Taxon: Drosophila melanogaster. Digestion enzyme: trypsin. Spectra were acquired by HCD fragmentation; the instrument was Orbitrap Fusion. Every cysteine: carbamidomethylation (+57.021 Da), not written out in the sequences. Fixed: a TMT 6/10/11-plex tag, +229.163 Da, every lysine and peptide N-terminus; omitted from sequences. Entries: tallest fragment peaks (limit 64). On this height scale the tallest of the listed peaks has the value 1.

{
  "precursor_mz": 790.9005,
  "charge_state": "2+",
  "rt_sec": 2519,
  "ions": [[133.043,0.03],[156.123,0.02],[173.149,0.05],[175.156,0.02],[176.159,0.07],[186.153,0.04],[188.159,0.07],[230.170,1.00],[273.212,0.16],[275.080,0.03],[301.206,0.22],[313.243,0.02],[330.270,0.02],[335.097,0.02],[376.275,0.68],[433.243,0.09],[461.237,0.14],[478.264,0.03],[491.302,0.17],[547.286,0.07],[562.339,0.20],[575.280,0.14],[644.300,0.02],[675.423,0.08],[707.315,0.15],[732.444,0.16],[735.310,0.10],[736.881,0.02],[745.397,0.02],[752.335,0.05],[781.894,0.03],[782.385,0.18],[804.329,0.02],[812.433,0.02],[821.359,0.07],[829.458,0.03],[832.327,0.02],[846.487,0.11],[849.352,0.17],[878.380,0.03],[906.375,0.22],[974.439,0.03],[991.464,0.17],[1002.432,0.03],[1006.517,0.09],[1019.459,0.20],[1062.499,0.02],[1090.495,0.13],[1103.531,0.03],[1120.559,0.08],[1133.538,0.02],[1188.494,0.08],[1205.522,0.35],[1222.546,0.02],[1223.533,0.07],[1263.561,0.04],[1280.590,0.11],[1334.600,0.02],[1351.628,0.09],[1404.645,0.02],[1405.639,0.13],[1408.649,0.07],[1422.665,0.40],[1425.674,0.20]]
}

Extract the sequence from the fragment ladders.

For the precursor at m/z 790.9005 in charge state 2+, the neutral mass is 1579.786 Da.

From a start of water plus a proton (19.018), the y ions read from the C-terminal end:
y1 376.275: +357.257 = K(+229.16)
y2 491.302: +115.027 = D
y3 562.339: +71.037 = A
y4 675.423: +113.084 = L/I
y5 732.444: +57.021 = G
y6 846.487: +114.043 = N
y7 1006.517: +160.030 = C(+57.02)
y8 1120.559: +114.042 = N
y9 1280.590: +160.031 = C(+57.02)
Remaining mass between the last y ion and MH+: 300.20 = A with the terminal +229.16

b ions in order from the N-terminus, measured from a proton (1.007):
b1 301.206: +300.199 = A with the terminal +229.16
b2 461.237: +160.031 = C(+57.02)
b3 575.280: +114.043 = N
b4 735.310: +160.030 = C(+57.02)
b5 849.352: +114.042 = N
b6 906.375: +57.023 = G
b7 1019.459: +113.084 = L/I
b8 1090.495: +71.036 = A
b9 1205.522: +115.027 = D
End of the b ladder to MH+ - H2O: 357.26 = K(+229.16)

Assigned peptide ACNCNGLADK, theoretical mass 1579.785 Da. The mass differences alone cannot distinguish L from I.

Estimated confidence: confident
Identified fragments: 376.28 [y1], 491.30 [y2], 562.34 [y3], 675.42 [y4], 732.44 [y5], 846.49 [y6], 1006.52 [y7], 1120.56 [y8], 1280.59 [y9], 301.21 [b1], 461.24 [b2], 575.28 [b3], 735.31 [b4], 849.35 [b5], 906.38 [b6], 1019.46 [b7], 1090.50 [b8], 1205.52 [b9], 829.46 [y6-NH3], 1103.53 [y8-NH3], 1263.56 [y9-NH3], 832.33 [b5-NH3], 1002.43 [b7-NH3], 1188.49 [b9-NH3], 273.21 [a1], 433.24 [a2], 547.29 [a3], 707.32 [a4], 821.36 [a5], 878.38 [a6], 991.46 [a7], 1062.50 [a8], 781.89 [precursor-H2O^2+], 782.39 [precursor-NH3^2+], 275.08 [CN internal], 133.04 [C(cam) immonium], 230.17 [intact tag]